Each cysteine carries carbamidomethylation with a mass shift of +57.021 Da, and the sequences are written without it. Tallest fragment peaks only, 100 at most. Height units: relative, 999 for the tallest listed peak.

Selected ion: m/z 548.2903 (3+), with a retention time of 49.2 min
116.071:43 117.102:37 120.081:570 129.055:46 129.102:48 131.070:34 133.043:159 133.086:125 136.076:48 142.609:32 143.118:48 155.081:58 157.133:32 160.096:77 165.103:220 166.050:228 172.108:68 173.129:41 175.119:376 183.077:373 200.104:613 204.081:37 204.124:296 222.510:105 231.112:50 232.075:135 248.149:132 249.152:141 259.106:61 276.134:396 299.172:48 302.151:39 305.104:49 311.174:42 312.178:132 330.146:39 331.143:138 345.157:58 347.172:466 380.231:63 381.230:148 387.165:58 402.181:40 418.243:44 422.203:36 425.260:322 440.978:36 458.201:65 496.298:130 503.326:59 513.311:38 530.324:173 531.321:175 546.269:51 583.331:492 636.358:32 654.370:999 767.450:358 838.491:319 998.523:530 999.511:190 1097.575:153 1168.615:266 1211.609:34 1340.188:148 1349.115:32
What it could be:
#1 AQFQAVCAIASALHR | 0.99
Chemical formula: C71H115N23O20S; Mass error: +4.9 ppm; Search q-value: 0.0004; Protein: Vacuolar protein sorting-associated protein 35 (SMACR_01064, A0A8S8ZM29); Residues: 713-727; Measured neutral mass: 1641.849 Da; Residues the ladder does not order: A1-Q2
Annotation: imm F at 120.081; imm C(cam) at 133.043; a2 at 172.108; y1 at 175.119; b2-NH3 at 183.077; b2 at 200.104; CA-CO internal at 204.081; CA internal at 232.075; QF internal at 276.134; QAV internal at 299.172; y2 at 312.178; b3-NH3 at 330.146; AVC internal at 331.143; CAI internal at 345.157; b3 at 347.172; AVCA internal at 402.181; y3 at 425.260; b4-NH3 at 458.201; y4 at 496.298; b5 at 546.269; y5 at 583.331; y6-H2O at 636.358; y6 at 654.370; y7 at 767.450; y8 at 838.491; y9 at 998.523; y10 at 1097.575; y11 at 1168.615

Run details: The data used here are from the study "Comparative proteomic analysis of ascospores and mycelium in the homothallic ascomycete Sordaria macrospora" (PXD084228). Sample organism: Sordaria macrospora. Mycelium (liquid SWG, 4 days) or ascospores (solid SWG, 9-12 days) ground in liquid nitrogen, lysed; 12% SDS-PAGE lanes cut into 6 slices, in-gel digestion, C18 STAGE tips; nanoLC C18 on Q Exactive HF, data-dependent top-10 HCD. The sample: genotype: wild type; medium: SWG medium. The digesting enzyme was trypsin. How were the spectra acquired? On Q Exactive HF, using HCD.